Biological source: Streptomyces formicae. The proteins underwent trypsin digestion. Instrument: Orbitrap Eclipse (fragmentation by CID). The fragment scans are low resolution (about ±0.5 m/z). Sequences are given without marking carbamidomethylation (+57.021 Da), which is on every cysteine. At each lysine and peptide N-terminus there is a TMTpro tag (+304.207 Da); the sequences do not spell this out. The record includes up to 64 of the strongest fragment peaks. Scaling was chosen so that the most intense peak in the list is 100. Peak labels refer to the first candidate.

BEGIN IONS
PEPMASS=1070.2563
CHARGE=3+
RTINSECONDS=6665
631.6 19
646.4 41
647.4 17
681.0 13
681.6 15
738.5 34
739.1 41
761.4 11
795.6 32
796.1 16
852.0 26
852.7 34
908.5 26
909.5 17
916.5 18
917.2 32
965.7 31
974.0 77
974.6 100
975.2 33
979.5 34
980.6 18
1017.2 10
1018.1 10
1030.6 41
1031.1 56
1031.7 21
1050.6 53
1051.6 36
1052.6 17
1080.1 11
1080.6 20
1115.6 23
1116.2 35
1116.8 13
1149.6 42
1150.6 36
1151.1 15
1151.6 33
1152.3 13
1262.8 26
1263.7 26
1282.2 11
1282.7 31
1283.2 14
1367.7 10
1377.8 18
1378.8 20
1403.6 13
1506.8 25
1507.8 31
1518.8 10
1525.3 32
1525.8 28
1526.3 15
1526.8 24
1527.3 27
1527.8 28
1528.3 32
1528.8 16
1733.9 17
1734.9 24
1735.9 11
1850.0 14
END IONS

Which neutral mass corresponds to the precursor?
3207.747 Da [(m/z − 1.00728) × 3].

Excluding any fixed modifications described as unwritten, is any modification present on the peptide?
The answer is no.

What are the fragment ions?
631.6 b6^2+
646.4 y6
647.4 y6 13C
681.0 b7^2+ or y13-NH3^2+
738.5 b8^2+
761.4 y7
795.6 b9^2+
852.0 b10^2+
908.5 y8
909.5 y8 13C
965.7 b3
974.0 b12^2+
979.5 y9
980.6 y9 13C
1030.6 b13^2+
1050.6 y10
1051.6 y10 13C
1080.6 b14^2+
1115.6 b15^2+
1149.6 y11
1150.6 y11 13C
1151.1 b16^2+
1262.8 y12
1263.7 y12 13C
1282.2 b18^2+
1367.7 b20^2+
1377.8 y13
1403.6 y23^2+
1506.8 y14
1733.9 y16

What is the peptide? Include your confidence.
- VEKPQAVDNIEDIVAAFDGIMVAR, 99%

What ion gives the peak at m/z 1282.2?
m/z 1282.2, ion b18^2+, the first 18 residues (VEKPQAVDNIEDIVAAFD), charge 2+.